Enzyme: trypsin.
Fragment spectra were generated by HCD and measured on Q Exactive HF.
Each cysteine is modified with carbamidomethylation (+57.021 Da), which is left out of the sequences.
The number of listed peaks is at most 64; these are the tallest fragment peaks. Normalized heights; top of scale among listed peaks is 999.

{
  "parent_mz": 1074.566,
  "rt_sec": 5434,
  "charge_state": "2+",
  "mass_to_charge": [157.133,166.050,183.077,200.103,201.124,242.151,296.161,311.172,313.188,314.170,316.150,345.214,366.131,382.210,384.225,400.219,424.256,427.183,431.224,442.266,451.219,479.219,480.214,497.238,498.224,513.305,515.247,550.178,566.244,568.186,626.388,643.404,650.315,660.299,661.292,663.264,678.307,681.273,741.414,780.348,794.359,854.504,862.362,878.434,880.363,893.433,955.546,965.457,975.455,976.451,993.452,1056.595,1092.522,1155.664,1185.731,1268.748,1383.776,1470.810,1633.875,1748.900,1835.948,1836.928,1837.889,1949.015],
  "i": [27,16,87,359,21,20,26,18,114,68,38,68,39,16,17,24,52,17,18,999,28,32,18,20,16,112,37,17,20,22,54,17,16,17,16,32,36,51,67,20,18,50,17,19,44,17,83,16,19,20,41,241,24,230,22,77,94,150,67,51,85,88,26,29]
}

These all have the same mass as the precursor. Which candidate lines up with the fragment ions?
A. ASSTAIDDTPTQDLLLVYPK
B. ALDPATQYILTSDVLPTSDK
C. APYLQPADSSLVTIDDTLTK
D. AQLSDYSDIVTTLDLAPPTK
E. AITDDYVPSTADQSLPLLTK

AQLSDYSDIVTTLDLAPPTK, option D. The b and y ion matches total 1 for A, 0 for B, 0 for C, 23 for D and 0 for E.

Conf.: 0.99
Fragment annotation:
y3: 345.214
y4: 442.266
y5: 513.305
y6: 626.388
y7: 741.414
y8: 854.504
y9: 955.546
y10: 1056.595
y11: 1155.664
y12: 1268.748
y13: 1383.776
y14: 1470.810
y15: 1633.875
y16: 1748.900
y18: 1949.015
b2: 200.103
b3: 313.188
b4: 400.219
b5: 515.247
b6: 678.307
b8: 880.363
b9: 993.452
b10: 1092.522
y4-H2O: 424.256
b2-NH3: 183.077
b3-NH3: 296.161
b4-H2O: 382.210
b5-H2O: 497.238
b5-NH3: 498.224
b6-H2O: 660.299
b8-H2O: 862.362
a6: 650.315
a9: 965.457
internal LS: 201.124
internal QL: 242.151
internal LSD: 316.150
internal SDY: 366.131